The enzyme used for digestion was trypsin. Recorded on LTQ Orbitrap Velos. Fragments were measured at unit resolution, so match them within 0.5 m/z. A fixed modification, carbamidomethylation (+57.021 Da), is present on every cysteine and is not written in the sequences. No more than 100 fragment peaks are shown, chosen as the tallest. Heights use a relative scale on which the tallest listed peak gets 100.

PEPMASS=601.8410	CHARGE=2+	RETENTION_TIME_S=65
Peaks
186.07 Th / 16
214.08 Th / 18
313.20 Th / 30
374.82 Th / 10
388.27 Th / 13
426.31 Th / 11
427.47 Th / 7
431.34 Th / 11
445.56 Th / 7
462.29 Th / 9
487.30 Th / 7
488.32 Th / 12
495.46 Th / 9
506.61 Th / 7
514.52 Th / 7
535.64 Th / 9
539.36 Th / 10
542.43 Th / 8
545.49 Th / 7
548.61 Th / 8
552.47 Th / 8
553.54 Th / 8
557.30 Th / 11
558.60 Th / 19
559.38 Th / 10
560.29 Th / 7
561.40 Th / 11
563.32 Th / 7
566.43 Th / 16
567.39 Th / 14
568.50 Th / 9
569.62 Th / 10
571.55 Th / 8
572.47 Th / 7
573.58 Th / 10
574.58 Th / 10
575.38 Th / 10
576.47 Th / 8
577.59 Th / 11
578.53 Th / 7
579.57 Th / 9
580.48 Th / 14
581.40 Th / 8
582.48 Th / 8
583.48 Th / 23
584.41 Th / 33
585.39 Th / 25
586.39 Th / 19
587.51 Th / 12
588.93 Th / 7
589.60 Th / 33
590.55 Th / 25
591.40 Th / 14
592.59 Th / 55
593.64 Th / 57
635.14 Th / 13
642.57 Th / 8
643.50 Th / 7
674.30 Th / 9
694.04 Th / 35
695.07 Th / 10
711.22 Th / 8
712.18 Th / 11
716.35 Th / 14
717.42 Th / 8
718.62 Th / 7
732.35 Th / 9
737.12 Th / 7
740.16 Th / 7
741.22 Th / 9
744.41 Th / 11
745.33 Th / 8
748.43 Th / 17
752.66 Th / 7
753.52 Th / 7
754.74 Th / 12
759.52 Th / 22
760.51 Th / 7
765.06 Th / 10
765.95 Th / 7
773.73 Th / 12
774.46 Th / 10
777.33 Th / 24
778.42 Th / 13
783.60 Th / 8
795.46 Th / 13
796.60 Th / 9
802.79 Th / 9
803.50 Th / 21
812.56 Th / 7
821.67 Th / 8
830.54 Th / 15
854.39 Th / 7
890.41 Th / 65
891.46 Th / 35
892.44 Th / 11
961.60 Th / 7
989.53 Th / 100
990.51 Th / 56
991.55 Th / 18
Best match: NVVLDTVMLAK [firm]
Modified residues: none | Formula: C53H95N13O16S | Calculated monoisotopic mass: 1201.6740 Da | Matched intensity: 35% | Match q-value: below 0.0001
Ions assigned: 186.07 is a2, 214.08 is b2, 313.20 is b3, 426.31 is b4, 462.29 is y4, 495.46 is y9^2, 561.40 is y5, 592.59 is precursor-18^2, 593.64 is precursor-17^2, 777.33 is y7, 778.42 is y7+i, 854.39 is b8-18, 890.41 is y8, 891.46 is y8+i, 989.53 is y9, 990.51 is y9+i